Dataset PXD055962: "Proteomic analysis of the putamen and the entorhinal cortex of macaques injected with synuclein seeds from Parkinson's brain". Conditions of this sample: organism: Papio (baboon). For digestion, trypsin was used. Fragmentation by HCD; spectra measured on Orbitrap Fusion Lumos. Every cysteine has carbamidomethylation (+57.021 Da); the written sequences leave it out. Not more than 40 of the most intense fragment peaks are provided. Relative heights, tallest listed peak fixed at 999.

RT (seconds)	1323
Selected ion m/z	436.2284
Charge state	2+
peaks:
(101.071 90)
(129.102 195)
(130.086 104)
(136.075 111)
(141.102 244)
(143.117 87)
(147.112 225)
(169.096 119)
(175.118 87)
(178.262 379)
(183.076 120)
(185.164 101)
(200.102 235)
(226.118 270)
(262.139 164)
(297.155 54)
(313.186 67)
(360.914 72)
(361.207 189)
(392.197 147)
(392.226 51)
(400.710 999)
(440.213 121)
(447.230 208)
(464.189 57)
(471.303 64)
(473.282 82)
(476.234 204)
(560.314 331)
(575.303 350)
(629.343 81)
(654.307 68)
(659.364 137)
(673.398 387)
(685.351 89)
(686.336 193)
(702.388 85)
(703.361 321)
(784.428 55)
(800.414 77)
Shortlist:
1) APQVDVDK, firm
Calculated mass: 870.4447 Da
Intensity explained: 60%
Bond coverage: 7 of 7
Protein: Glycine--tRNA ligase (GARS1, A0A096NXT2)
Precursor neutral mass: 870.442 Da
Fragment assignments: 101.071 (Imm-Q) | 129.102 (y1-18) | 130.086 (y1-17) | 141.102 (a2) | 147.112 (y1) | 169.096 (b2) | 226.118 (internal-PQ) | 262.139 (y2) | 297.155 (b3) | 361.207 (y3) | 392.197 (y7-17^2) | 400.710 (y7^2) | 440.213 (internal-PQVD) | 476.234 (y4) | 575.303 (y5) | 654.307 (internal-PQVDVD) | 685.351 (y6-18) | 686.336 (y6-17) | 703.361 (y6) | 800.414 (y7)